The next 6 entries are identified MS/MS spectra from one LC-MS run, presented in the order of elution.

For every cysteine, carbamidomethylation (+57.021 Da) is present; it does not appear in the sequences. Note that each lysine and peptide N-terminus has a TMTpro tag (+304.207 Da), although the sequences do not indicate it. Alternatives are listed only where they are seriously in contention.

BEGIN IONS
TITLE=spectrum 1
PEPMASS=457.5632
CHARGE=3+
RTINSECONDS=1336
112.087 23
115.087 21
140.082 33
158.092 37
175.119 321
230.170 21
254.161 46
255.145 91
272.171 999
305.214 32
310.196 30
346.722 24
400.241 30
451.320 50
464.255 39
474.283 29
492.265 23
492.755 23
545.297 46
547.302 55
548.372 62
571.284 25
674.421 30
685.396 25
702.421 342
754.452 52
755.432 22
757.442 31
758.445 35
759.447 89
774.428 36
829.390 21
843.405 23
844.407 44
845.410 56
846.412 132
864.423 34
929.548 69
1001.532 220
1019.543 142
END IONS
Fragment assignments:
175.119 y1
272.171 y2
571.284 y5
310.196 b3^2
158.092 y1-17
254.161 y2-18
255.145 y2-17
702.421 b4-98
400.241 b5-98^2
1001.532 b7-98
112.087 imm R-17
305.214 cleaved tag
Peptide call: RTGT(ph)PSDPR - probable
Modified residues: phosphorylation on T4; Mass error: +0.1 ppm; Cleavages seen: 4 of 8; Neutral mass: 1369.668 Da

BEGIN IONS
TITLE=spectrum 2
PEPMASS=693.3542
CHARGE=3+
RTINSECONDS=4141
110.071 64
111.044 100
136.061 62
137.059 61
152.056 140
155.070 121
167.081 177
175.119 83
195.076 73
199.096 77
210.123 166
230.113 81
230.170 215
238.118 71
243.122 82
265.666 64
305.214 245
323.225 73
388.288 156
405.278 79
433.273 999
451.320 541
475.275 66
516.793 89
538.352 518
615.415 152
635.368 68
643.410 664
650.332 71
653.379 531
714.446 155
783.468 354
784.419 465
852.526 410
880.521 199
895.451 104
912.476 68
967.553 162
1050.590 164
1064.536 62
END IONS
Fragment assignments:
451.320 y1
538.352 y2
653.379 y3
784.419 y4
912.476 y5
433.273 b1
643.410 b3
714.446 b4
635.368 y3-18
895.451 y5-17
783.468 b5-98
880.521 b6-98
967.553 b7-98
405.278 a1
615.415 a3
230.113 int. TQ
305.214 cleaved tag
Peptide call: QPLAS(ph)PSTQMDSK - confident
Modified residues: phosphorylation on S5; Mass error: -0.2 ppm; Cleavages seen: 8 of 12; Organism: Mus musculus; Neutral mass: 2077.041 Da

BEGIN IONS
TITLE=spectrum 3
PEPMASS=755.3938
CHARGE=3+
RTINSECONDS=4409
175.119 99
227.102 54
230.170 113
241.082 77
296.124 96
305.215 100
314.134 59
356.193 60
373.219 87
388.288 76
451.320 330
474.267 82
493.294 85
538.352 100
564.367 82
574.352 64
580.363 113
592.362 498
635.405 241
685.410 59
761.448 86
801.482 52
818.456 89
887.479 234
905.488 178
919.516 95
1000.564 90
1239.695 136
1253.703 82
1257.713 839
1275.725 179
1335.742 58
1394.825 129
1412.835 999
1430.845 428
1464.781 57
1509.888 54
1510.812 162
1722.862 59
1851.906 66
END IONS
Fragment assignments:
451.320 y1
538.352 y2
635.405 y3
493.294 b2
592.362 b3
818.456 b5
905.488 b6
761.448 y5-98
919.516 y7-98
574.352 b3-18
887.479 b6-18
1000.564 b7-18
564.367 a3
296.124 int. PES-18
314.134 int. PES
305.215 cleaved tag
Peptide call: TSVPESIASAGTGS(ph)PSK - probable
Modified residues: phosphorylation on S14; Mass error: +0.1 ppm; Cleavages seen: 7 of 16; Organism: Mus musculus; Neutral mass: 2263.160 Da

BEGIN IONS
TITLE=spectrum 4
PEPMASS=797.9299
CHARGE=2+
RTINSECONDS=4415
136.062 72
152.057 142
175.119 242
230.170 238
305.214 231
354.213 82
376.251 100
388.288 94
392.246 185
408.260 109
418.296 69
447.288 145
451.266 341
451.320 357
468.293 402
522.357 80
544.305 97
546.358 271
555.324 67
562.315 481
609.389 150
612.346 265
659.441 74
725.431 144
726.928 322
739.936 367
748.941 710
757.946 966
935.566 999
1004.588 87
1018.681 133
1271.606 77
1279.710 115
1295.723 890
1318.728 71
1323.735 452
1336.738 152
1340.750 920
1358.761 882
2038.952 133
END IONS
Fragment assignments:
175.119 y1
468.293 y4
555.324 y5
612.346 y6
725.431 y7
935.566 y9
392.246 b1
354.213 y3-17
451.266 y4-17
1004.588 y10-98
562.315 b3-98
748.941 precursor-98^2
305.214 cleaved tag
Peptide call: STS(ph)PIIGSPPVR - probable
Modified residues: phosphorylation on S3; Mass error: +0.0 ppm; Cleavages seen: 7 of 11; Organism: Mus musculus; Neutral mass: 1593.845 Da

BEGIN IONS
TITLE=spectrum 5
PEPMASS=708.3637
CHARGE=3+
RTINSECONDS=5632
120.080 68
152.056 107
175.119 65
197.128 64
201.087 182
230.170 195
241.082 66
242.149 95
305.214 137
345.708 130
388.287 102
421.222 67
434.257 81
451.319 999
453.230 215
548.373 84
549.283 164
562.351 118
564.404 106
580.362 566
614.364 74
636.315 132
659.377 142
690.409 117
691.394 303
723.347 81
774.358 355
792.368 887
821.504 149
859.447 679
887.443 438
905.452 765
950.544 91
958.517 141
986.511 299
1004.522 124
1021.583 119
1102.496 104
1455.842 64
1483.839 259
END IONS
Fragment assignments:
451.319 y1
580.362 y2
821.504 y4
950.544 y5
1021.583 y6
434.257 b1
549.283 b2
636.315 b3
723.347 b4
1102.496 b7
562.351 y2-18
690.409 y3-18
691.394 y3-17
345.708 y3-18^2
792.368 b5-98
905.452 b6-98
1004.522 b7-98
201.087 int. AE
242.149 int. LQ
305.214 cleaved tag
Peptide call: EDSSS(ph)LVAELQEK - probable
Modified residues: phosphorylation on S5; Mass error: +0.0 ppm; Cleavages seen: 9 of 12; Organism: Mus musculus; Neutral mass: 2122.069 Da

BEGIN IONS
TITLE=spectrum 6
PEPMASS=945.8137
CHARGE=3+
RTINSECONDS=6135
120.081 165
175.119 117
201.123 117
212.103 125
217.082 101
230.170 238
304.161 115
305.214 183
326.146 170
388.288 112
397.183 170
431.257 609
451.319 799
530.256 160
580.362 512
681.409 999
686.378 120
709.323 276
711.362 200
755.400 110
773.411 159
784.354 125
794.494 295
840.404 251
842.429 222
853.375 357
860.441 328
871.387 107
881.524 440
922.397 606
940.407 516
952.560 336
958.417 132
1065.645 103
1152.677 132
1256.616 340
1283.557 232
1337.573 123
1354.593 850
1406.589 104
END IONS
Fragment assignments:
451.319 y1
580.362 y2
681.409 y3
794.494 y4
881.524 y5
952.560 y6
1065.645 y7
1152.677 y8
784.354 b5
871.387 b6
958.417 b7
1283.557 b10
1354.593 b11
431.257 b2-98
709.323 b4-18
686.378 b5-98
773.411 b6-98
853.375 b6-18
860.441 b7-98
940.407 b7-18
1256.616 b11-98
1337.573 b11-17
201.123 int. LS
212.103 int. PN
217.082 int. SE
326.146 int. PNN
397.183 int. PNNA
305.214 cleaved tag
Peptide call: GS(ph)PTGSSPNNASELSLASLTEK - confident
Modified residues: phosphorylation on S2; Mass error: -0.1 ppm; Cleavages seen: 13 of 21; Organism: Mus musculus; Neutral mass: 2834.419 Da

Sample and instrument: The biological source of the sample is Mus musculus. The sample: material: chondrocytes; extract: phosphopeptide enriched (Fe-NTA); fraction: 09. Proteolytic enzyme: trypsin. MS instrument: Orbitrap Fusion Lumos.